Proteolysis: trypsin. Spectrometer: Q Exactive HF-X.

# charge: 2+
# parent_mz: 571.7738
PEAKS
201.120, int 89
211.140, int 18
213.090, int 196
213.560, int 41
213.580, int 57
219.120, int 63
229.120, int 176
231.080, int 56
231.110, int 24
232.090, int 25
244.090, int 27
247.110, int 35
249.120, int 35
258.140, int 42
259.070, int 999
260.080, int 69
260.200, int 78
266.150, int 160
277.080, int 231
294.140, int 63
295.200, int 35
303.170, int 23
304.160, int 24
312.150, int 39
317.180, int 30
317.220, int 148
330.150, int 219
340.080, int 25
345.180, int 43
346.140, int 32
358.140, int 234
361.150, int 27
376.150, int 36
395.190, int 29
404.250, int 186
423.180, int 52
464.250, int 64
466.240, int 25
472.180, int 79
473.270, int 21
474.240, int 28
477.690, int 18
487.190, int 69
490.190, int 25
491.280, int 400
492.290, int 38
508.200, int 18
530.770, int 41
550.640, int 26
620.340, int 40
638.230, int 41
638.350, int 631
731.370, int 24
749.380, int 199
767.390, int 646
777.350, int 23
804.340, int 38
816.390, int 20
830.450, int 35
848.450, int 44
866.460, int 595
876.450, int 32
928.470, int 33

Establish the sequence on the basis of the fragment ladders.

Precursor (2+) at m/z 571.7738: neutral mass 1141.533 Da.

y fragments, read from the C-terminus, starting with one water and one proton (19.018):
y2 260.200: +241.182 = a gap consistent with K + L/I
y3 317.220: +57.020 = G
y4 404.250: +87.030 = S
y5 491.280: +87.030 = S
y6 638.350: +147.070 = F
y7 767.390: +129.040 = E
y8 866.460: +99.070 = V
Last y -> MH+ (whole peptide): 276.08 = a gap consistent with E + M(+15.99)

b series, reading in from the N-terminus, initial value a proton (1.007):
b2 277.080: +276.073 = a gap consistent with E + M(+15.99)
b3 376.150: +99.070 = V

That gives [gap 276.073]VEFSSG[gap 241.182]; these steps do not settle the rest.

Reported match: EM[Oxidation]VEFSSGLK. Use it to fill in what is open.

276.073 Da is EM[Oxidation], whose residues add up to 276.078.
241.182 Da is LK, whose residues add up to 241.179.
Peptide mass: 1141.533 Da (calculated).

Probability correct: 99%
Assigned peaks: 229.12 int(VE), 232.09 int(SSG), 247.11 int(M[Oxidation]V), 259.07 b2-H2O, 260.20 y2, 277.08 b2, 317.22 y3, 358.14 b3-H2O, 376.15 b3, 404.25 y4, 473.27 y5-H2O, 487.19 b4-H2O, 491.28 y5, 620.34 y6-H2O, 638.35 y6, 749.38 y7-H2O, 767.39 y7, 848.45 y8-H2O, 866.46 y8